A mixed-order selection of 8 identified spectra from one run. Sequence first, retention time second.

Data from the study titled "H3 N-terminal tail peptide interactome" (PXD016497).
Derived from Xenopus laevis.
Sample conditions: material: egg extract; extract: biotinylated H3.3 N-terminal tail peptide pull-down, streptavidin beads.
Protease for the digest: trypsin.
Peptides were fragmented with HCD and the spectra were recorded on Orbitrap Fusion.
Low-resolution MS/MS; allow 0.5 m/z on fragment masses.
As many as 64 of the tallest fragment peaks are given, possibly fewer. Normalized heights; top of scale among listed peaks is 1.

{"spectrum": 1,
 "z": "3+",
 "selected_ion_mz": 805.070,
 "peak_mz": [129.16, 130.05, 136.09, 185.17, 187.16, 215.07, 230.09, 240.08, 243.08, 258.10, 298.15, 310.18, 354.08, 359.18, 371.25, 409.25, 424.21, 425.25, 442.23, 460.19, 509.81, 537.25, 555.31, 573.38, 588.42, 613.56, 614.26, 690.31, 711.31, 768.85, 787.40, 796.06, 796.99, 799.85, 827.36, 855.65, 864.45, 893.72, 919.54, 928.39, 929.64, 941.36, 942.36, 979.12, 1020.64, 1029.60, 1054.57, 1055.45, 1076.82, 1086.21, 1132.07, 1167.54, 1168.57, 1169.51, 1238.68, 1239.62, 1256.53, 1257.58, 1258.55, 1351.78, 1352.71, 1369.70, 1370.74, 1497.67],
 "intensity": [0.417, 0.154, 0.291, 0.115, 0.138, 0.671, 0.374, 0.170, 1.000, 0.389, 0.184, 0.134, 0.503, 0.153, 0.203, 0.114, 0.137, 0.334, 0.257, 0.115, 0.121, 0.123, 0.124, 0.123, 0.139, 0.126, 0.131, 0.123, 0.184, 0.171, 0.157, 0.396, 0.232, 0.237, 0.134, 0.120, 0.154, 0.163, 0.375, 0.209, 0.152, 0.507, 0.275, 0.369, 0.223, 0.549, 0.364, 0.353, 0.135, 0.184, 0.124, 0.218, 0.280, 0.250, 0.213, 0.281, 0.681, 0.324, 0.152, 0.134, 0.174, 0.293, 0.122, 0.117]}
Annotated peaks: 919.54 = y8, 460.19 = y8²⁺, 1256.53 = y11, 1369.70 = y12, 1497.67 = y13, 799.85 = y14²⁺, 864.45 = y15²⁺, 928.39 = y16²⁺, 979.12 = y17²⁺, 1029.60 = y18²⁺, 1086.21 = y19²⁺, 243.08 = b2, 1020.64 = y18-H2O²⁺, 215.07 = a2, 787.40 = a7, 136.09 = imm. Y, 1257.58 = y11 13C, 1370.74 = y12 13C
First choice: LEITTQETQISSYEDELSKAK, probability 99%
tR = 61.1 min

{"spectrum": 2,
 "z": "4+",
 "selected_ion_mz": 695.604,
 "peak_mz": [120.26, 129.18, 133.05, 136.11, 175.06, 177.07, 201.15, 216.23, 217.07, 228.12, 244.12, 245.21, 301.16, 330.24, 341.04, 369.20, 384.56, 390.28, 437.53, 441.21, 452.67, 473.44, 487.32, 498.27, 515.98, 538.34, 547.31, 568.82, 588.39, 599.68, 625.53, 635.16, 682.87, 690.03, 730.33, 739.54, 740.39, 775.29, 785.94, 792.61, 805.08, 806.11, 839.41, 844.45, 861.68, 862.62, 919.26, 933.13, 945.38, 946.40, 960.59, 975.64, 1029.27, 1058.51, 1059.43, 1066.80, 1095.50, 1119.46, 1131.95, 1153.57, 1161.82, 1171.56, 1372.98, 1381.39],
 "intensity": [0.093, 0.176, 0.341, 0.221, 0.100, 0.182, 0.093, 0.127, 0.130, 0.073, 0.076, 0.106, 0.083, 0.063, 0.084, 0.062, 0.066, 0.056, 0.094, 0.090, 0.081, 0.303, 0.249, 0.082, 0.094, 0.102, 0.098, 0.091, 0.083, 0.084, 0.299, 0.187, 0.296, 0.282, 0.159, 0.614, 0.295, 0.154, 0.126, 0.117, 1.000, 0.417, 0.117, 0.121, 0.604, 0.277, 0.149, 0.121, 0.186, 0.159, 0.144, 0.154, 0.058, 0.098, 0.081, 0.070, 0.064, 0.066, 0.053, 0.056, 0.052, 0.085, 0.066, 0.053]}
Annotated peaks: 175.06 = y1, 625.53 = y10²⁺, 682.87 = y11²⁺, 739.54 = y12²⁺, 805.08 = y13²⁺, 861.68 = y14²⁺, 975.64 = y16²⁺, 1161.82 = y20²⁺, 216.23 = b2, 201.15 = b4²⁺, 945.38 = b10, 473.44 = b10²⁺, 1058.51 = b11, 1171.56 = b12, 244.12 = y2-H2O, 1119.46 = y9-NH3, 441.21 = b5-NH3, 1153.57 = b12-H2O, 245.21 = a3 or y2-NH3, 487.32 = y8²⁺ or y12-H2O³⁺, 568.82 = y9²⁺ or y14-H2O³⁺, 136.11 = imm. Y, 1059.43 = b11 13C
First choice: SQGKGAGDEDLLMLDIYAIEELRSR, probability 99%
tR = 91.3 min

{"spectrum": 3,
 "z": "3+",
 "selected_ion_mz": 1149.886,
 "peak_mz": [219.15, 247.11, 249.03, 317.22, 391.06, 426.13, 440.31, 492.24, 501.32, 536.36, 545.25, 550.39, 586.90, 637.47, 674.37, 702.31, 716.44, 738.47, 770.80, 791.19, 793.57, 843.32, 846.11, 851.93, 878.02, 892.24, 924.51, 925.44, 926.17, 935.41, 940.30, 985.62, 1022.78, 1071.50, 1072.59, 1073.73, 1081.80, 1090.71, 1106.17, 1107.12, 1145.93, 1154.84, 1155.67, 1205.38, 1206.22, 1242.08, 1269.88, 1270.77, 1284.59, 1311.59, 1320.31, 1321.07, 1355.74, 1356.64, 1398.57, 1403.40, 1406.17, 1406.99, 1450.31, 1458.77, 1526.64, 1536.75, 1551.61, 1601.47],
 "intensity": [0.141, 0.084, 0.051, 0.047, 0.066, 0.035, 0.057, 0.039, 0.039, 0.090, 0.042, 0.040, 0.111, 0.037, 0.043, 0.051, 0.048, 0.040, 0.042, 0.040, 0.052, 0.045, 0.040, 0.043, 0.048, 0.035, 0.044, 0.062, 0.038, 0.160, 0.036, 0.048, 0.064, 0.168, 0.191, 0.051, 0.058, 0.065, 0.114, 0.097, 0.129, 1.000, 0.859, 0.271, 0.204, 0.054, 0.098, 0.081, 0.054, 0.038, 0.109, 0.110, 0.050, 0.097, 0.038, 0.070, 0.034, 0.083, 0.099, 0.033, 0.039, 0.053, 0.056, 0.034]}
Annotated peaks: 317.22 = y3, 716.44 = y6, 1071.50 = y9, 536.36 = y9²⁺, 586.90 = y10²⁺, 1356.64 = y12, 935.41 = y17²⁺, 985.62 = y18²⁺, 1106.17 = y21²⁺, 1154.84 = y22²⁺, 1205.38 = y23²⁺, 1269.88 = y24²⁺, 1320.31 = y25²⁺, 1355.74 = y26²⁺, 1406.17 = y27²⁺, 1601.47 = y31²⁺, 247.11 = b2, 550.39 = b5, 738.47 = b7, 219.15 = a2, 1145.93 = y22-H2O²⁺ or y22-NH3²⁺
First choice: VFTSDSTATETPPSGTPQGETALTPEENREGIK, probability 99%
tR = 46.6 min

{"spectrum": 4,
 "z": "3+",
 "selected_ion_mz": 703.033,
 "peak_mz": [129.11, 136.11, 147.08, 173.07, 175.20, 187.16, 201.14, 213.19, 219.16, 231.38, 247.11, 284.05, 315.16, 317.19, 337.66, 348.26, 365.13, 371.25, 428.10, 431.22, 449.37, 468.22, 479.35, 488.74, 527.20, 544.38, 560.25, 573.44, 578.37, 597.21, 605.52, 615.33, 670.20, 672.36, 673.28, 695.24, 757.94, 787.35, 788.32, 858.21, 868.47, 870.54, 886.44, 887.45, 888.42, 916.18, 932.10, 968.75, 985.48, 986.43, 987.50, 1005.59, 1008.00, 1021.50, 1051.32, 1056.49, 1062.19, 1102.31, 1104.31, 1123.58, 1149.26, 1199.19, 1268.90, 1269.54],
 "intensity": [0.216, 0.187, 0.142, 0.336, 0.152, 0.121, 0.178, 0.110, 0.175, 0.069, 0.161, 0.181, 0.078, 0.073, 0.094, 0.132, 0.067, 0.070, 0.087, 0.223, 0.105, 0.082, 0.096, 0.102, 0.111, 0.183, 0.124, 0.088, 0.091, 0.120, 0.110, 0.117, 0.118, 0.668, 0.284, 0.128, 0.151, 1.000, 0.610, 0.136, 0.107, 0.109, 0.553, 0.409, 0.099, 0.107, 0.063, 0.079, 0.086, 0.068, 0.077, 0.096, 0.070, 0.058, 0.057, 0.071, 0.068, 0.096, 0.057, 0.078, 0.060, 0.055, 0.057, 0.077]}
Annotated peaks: 175.20 = y1, 317.19 = y3, 431.22 = y4, 544.38 = y5, 615.33 = y6, 672.36 = y7, 787.35 = y8, 886.44 = y9, 985.48 = y10, 1056.49 = y11, 201.14 = b2, 348.26 = b3, 449.37 = b4, 695.24 = b6, 527.20 = y5-NH3, 868.47 = y9-H2O, 173.07 = a2, 673.28 = y7 13C, 788.32 = y8 13C, 986.43 = y10 13C
First choice: TVFTFVGSPDAVVDGALNAAR, probability 99%
tR = 98.0 min

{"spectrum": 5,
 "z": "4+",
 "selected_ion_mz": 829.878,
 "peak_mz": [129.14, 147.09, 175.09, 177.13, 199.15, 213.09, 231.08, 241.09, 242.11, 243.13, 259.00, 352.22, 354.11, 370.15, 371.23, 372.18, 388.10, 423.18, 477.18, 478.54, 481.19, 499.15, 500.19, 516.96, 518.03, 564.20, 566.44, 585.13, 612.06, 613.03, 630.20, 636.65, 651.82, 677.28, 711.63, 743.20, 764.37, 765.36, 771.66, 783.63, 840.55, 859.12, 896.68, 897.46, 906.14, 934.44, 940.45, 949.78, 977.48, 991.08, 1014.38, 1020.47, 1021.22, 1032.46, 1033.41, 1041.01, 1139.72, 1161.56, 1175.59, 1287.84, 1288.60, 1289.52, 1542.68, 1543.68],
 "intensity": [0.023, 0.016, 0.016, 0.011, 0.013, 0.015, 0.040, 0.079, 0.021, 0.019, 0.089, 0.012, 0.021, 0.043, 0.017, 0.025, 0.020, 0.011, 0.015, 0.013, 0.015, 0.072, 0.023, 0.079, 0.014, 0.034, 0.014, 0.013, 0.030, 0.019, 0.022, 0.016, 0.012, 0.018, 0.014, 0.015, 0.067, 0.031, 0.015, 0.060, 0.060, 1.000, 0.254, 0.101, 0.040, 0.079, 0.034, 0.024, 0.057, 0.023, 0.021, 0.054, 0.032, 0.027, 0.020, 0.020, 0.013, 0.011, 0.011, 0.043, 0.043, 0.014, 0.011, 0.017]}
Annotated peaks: 564.20 = y6, 764.37 = y8, 1032.46 = y10, 783.63 = y21³⁺, 859.12 = y23³⁺, 896.68 = y24³⁺, 259.00 = b2, 388.10 = b3, 630.20 = b5, 372.18 = b6²⁺, 949.78 = b16²⁺, 241.09 = b2-H2O, 370.15 = b3-H2O, 499.15 = b4-H2O, 231.08 = a2, 500.19 = b4-H2O 13C, 765.36 = y8 13C, 1033.41 = y10 13C
First choice: EEEELLPESERPEMLSEQEHMSISGSSAR, probability 99%
tR = 55.9 min

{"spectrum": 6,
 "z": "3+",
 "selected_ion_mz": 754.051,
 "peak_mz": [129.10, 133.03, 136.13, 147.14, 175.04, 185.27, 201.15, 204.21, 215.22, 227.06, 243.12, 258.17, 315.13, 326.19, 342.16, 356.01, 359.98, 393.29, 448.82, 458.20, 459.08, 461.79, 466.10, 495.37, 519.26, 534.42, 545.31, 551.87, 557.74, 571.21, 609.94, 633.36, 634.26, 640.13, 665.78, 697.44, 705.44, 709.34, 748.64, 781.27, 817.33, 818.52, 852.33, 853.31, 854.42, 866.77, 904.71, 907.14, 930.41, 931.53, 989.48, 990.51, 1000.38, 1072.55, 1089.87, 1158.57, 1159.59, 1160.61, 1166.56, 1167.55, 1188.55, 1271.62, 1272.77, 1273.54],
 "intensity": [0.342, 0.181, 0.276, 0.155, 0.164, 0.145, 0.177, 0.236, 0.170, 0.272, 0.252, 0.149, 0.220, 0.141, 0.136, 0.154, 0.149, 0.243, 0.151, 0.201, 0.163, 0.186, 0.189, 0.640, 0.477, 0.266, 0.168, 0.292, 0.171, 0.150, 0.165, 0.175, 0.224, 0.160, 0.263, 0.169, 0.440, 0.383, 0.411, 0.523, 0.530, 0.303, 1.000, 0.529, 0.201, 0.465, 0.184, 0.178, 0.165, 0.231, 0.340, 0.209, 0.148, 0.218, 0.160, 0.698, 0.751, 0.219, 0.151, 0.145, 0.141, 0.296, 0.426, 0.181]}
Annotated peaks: 175.04 = y1, 519.26 = y5, 634.26 = y6, 781.27 = y7, 852.33 = y8, 989.48 = y9, 495.37 = y9²⁺, 551.87 = y10²⁺, 665.78 = y12²⁺, 640.13 = y17³⁺, 458.20 = b4, 817.33 = b7, 930.41 = b8, 1158.57 = b10, 1271.62 = b11, 227.06 = b2-NH3, 326.19 = b3-NH3, 315.13 = a3, 818.52 = b7 13C, 853.31 = y8 13C, 990.51 = y9 13C
First choice: SRVDLMDILDLHAFDSLSGR, probability 99%
tR = 100.4 min

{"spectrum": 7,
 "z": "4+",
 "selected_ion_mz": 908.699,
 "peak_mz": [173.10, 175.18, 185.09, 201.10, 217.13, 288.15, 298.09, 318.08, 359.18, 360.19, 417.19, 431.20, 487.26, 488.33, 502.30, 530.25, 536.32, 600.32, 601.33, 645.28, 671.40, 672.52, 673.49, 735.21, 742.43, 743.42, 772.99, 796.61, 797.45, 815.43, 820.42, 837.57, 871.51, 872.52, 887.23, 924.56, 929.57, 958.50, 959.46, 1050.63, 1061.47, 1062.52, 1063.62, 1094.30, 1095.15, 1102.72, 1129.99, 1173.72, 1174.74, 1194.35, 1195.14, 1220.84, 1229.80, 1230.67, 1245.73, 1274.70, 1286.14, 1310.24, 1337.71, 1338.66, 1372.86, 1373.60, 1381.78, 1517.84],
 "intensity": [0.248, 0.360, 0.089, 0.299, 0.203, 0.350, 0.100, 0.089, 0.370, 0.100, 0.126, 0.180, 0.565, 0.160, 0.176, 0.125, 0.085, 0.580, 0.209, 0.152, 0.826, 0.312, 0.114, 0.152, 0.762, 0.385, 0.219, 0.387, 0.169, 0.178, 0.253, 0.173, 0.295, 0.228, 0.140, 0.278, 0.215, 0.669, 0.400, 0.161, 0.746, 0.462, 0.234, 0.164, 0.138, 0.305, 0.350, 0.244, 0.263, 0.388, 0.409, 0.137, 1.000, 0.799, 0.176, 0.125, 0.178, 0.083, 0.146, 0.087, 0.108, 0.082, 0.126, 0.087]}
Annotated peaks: 175.18 = y1, 288.15 = y2, 359.18 = y3, 487.26 = y4, 600.32 = y5, 671.40 = y6, 742.43 = y7, 871.51 = y8, 958.50 = y9, 1061.47 = y10, 1174.74 = y11, 1245.73 = y12, 1102.72 = y22²⁺, 1373.60 = y27²⁺, 1173.72 = y34³⁺, 201.10 = b2, 431.20 = b4, 530.25 = b5, 645.28 = b6, 887.23 = b8, 1194.35 = b23²⁺, 796.61 = b23³⁺, 1229.80 = b24²⁺, 1286.14 = b25²⁺, 1337.71 = b26²⁺, 298.09 = b3-H2O, 173.10 = a2, 772.99 = y15²⁺ or b22³⁺, 360.19 = y3 13C, 488.33 = y4 13C, 601.33 = y5 13C, 672.52 = y6 13C, 743.42 = y7 13C, 959.46 = y9 13C, 1062.52 = y10 13C
First choice: LSDDVDLEQVANETHGHVGADLAALCSEAALQAIR, probability 99%
tR = 103.4 min

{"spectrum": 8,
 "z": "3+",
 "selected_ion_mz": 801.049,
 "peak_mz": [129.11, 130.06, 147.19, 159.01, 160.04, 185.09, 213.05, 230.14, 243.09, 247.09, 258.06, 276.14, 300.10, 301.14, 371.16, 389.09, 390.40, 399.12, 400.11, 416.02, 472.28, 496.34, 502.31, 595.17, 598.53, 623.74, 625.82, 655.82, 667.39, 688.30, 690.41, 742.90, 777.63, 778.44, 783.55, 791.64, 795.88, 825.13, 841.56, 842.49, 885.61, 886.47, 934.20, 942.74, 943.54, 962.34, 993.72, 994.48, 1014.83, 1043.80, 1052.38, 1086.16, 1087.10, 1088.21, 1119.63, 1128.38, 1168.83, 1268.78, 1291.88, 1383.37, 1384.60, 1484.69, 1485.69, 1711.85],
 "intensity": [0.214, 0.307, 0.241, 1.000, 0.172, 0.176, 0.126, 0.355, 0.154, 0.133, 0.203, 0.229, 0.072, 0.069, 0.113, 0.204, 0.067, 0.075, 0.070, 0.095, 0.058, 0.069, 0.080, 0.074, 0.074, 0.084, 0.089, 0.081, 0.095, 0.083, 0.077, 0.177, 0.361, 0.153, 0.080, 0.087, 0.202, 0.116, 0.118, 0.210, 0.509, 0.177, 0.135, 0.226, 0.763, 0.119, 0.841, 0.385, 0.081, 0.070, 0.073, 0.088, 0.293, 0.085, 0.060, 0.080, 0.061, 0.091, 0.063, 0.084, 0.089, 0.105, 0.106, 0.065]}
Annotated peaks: 147.19 = y1, 276.14 = y2, 389.09 = y3, 502.31 = y4, 688.30 = y6, 1014.83 = y9, 667.39 = y11²⁺, 777.63 = y13²⁺, 885.61 = y15²⁺, 942.74 = y16²⁺, 993.72 = y17²⁺, 230.14 = b2, 416.02 = b3, 1128.38 = b19²⁺, 129.11 = y1-H2O, 130.06 = y1-NH3, 258.06 = y2-H2O, 371.16 = y3-H2O, 783.55 = y7-H2O, 934.20 = y16-H2O²⁺, 213.05 = b2-NH3, 399.12 = b3-NH3, 159.01 = imm. W
First choice: DNWTDSEGYYRVNIGEILEK, probability 99%
tR = 85.1 min